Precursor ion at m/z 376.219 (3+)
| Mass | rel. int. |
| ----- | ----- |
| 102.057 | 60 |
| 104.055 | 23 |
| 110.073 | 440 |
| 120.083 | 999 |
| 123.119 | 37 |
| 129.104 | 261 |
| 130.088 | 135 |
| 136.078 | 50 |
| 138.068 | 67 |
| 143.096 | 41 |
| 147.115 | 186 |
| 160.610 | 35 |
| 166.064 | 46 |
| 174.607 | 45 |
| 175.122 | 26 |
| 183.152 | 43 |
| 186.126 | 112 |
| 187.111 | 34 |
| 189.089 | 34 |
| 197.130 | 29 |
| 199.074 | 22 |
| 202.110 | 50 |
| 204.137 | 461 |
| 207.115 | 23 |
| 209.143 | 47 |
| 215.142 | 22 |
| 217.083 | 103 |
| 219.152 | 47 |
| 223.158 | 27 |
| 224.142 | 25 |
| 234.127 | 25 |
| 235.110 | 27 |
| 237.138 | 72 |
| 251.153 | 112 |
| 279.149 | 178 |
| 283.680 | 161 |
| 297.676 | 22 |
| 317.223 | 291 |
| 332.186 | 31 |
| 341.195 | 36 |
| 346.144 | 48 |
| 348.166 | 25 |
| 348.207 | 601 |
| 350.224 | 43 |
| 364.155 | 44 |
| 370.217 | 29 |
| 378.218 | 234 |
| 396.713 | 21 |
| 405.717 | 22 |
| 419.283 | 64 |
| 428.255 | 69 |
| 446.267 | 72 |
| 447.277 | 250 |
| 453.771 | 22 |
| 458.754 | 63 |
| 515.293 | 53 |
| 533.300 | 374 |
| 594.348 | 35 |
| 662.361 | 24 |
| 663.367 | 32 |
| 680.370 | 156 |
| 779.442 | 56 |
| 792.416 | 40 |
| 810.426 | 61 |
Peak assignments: 102.057 -> E immonium, 110.073 -> H immonium, 120.083 -> F immonium, 129.104 -> y1-H2O, 130.088 -> y1-NH3, 147.115 -> y1, 174.607 -> b3^2+, 183.152 -> a2, 186.126 -> y2-H2O, 187.111 -> y2-NH3, 189.089 -> int SE-CO, 199.074 -> int SE-H2O, 204.137 -> y2, 207.115 -> int FS-CO, 209.143 -> int HV-CO, 217.083 -> int SE, 223.158 -> int IH-CO, 224.142 -> b4^2+, 235.110 -> int FS, 237.138 -> int HV, 251.153 -> int IH, 297.676 -> b5^2+, 317.223 -> y3, 332.186 -> b6-H2O^2+, 341.195 -> b6^2+, 346.144 -> int FSE-H2O, 348.207 -> b3, 350.224 -> int IHV, 364.155 -> int FSE, 370.217 -> parent-H2O^3+, 396.713 -> b7-H2O^2+, 405.717 -> b7^2+, 419.283 -> a4, 428.255 -> y4-H2O, 446.267 -> y4, 447.277 -> b4, 458.754 -> y8^2+, 515.293 -> y9^2+, 533.300 -> y5, 594.348 -> b5, 662.361 -> y6-H2O, 663.367 -> b6-H2O, 680.370 -> y6, 779.442 -> y7, 792.416 -> b7-H2O, 810.426 -> b7
Candidates: {"PIHVFSEIGK": 0.99}
Chemical formula: C53H83N13O14
Calculated monoisotopic mass: 1125.6182 Da
Matched intensity: 84%
Backbone bonds with an ion: 9 of 9
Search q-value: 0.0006
Observed mass: 1125.635 Da

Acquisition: Recorded for this sample: material: bacterial cells; medium: meat simulation medium; time: exponential growth phase. Enzymatic digestion was performed using trypsin. Peptides were fragmented with HCD and the spectra were recorded on Q Exactive HF-X.